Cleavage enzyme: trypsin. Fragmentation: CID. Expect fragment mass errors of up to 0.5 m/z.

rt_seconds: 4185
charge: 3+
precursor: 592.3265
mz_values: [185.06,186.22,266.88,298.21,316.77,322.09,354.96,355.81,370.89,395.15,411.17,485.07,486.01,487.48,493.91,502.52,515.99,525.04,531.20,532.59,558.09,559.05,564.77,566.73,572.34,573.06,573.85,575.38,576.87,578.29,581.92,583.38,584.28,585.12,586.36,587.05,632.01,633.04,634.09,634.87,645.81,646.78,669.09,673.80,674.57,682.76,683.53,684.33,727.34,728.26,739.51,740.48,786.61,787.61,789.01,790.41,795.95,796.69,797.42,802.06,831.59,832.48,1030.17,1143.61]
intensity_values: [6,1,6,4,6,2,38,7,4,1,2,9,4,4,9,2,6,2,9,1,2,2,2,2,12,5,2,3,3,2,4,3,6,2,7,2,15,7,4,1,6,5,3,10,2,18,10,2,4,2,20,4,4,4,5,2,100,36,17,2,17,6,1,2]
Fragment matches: b2 = 185.06 | b3 = 298.21 | y2 = 322.09 | b4 = 411.17 | y3 = 485.07 | y3+i = 486.01 | y8²⁺ = 493.91 | y14³⁺ = 531.20 | b12²⁺ = 572.34 | y4 = 632.01 | y4+i = 633.04 | b13²⁺ = 645.81 | y12-H2O²⁺ = 673.80 | y12²⁺ = 682.76 | y13²⁺ = 739.51 | y14²⁺ = 795.95 | y15²⁺ = 831.59 | b12 = 1143.61
Best candidate: LALLPHGSPSGLFYFR
Posterior probability: 99%
Monoisotopic mass: 1773.9566 Da; Mass error: +0.6 ppm; Matched intensity: 51%; Cleavages seen: 8 of 15; Neutral mass: 1773.958 Da